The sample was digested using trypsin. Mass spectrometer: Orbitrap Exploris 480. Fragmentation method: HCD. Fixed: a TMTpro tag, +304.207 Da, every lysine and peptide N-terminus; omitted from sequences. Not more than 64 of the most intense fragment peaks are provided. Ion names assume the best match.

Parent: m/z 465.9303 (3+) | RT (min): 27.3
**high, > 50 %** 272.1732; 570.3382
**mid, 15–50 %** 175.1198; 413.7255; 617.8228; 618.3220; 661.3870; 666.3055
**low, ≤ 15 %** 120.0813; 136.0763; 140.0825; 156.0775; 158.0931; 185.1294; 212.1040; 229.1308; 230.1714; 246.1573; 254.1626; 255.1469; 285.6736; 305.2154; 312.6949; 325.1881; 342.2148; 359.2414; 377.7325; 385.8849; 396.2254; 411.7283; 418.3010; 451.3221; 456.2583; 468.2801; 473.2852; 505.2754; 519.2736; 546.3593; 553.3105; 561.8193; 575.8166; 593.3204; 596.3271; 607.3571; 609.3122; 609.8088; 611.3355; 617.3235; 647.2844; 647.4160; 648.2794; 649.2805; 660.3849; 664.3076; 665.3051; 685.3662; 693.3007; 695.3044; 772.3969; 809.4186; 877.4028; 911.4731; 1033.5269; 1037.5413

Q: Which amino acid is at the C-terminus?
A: Arginine, R.

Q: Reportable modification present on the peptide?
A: Negative.

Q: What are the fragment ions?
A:
m/z 175.1198: y1
m/z 246.1573: y2
m/z 359.2414: y3
m/z 473.2852: y4
m/z 570.3382: y5
m/z 285.6736: y5(2+)
m/z 685.3662: y6
m/z 772.3969: y7
m/z 468.2801: b1
m/z 312.6949: b2(2+)
m/z 413.7255: b4(2+)
m/z 1037.5413: b6
m/z 519.2736: b6(2+)
m/z 575.8166: b7(2+)
m/z 611.3355: b8(2+)
m/z 158.0931: y1-NH3
m/z 229.1308: y2-NH3
m/z 342.2148: y3-NH3
m/z 456.2583: y4-NH3
m/z 553.3105: y5-NH3
m/z 911.4731: y8-NH3
m/z 607.3571: b2-NH3
m/z 809.4186: b4-NH3
m/z 185.1294: internal LA
m/z 212.1040: internal PN
m/z 325.1881: internal PNL
m/z 396.2254: internal PNLA
m/z 136.0763: Imm-Y
m/z 305.2154: intact tag

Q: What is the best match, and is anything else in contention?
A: YRSDPNLAR
Estimated probability: 0.99
Next best: none in contention

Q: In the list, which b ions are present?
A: b1, b2, b4, b6, b7 and b8.